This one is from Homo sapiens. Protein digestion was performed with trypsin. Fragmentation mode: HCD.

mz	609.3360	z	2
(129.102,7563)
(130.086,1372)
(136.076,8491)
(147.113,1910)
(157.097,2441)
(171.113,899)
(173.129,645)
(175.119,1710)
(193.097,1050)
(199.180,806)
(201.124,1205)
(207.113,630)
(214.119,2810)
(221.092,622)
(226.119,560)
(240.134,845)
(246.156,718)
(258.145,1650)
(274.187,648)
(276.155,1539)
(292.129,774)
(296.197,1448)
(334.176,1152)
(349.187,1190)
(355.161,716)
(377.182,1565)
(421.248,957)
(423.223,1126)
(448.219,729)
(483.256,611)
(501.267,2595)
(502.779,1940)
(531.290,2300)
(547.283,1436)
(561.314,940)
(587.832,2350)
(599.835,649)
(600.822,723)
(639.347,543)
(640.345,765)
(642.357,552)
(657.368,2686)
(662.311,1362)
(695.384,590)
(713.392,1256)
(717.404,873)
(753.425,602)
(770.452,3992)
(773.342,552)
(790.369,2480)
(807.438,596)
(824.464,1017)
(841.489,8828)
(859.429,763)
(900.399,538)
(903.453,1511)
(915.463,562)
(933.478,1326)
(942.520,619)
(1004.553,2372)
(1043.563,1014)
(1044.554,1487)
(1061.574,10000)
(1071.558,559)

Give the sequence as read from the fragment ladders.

Neutral mass 1216.657 Da (precursor m/z 609.3360, 2+).

y series, C-terminal end first, starting from the mass of water plus a proton (19.018):
y1 147.113: +128.095 = K
y2 276.155: +129.042 = E
y4 501.267: +225.112 = possibly P + Q
y5 657.368: +156.101 = R
y6 770.452: +113.084 = L/I
y7 841.489: +71.037 = A
y8 1004.553: +163.064 = Y
y9 1061.574: +57.021 = G
Final y -> MH+: 156.09 = possibly R, or G + V

From the N-terminus, the b series, with one proton (1.007) as its origin:
b? 157.097: +156.090 = possibly R, or G + V
b? 214.119: +57.022 = G
b? 377.182: +163.063 = Y
b? 448.219: +71.037 = A
b? 717.404: +269.185 = possibly L/I + R
b? 942.520: +225.116 = possibly P + Q
b? 1071.558: +129.038 = E
Interval from the last b ion to the full peptide (MH+ less H2O): 128.10 = K

That gives <gap 156.090>GYALR<gap 225.116>EK; these steps do not settle the rest. Each L may be isoleucine.

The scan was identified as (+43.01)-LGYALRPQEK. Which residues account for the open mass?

156.090 = (+43.01)-L (calculated 156.090)
225.116 = PQ (calculated 225.111)
Total: 1216.656 Da calculated, 1216.657 Da from the precursor.

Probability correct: 0.99
Assigned peaks:
129.102	a1+
130.086	y1-NH3+
136.076	imm(Y)
147.113	y1+
157.097	b1+
193.097	internal-GY-CO
214.119	b2+
221.092	internal-GY
226.119	internal-PQ
258.145	y2-H2O+
276.155	y2+
292.129	internal-GYA
349.187	a3+
355.161	internal-PQE
377.182	b3+
421.248	y7++
448.219	b4+
483.256	y4-H2O+
501.267	y4+
502.779	y8++
531.290	y9++
600.822	precursor-NH3++
640.345	y5-NH3+
657.368	y5+
717.404	b6+
753.425	y6-NH3+
770.452	y6+
824.464	y7-NH3+
841.489	y7+
942.520	b8+
1004.553	y8+
1043.563	y9-H2O+
1044.554	y9-NH3+
1061.574	y9+
1071.558	b9+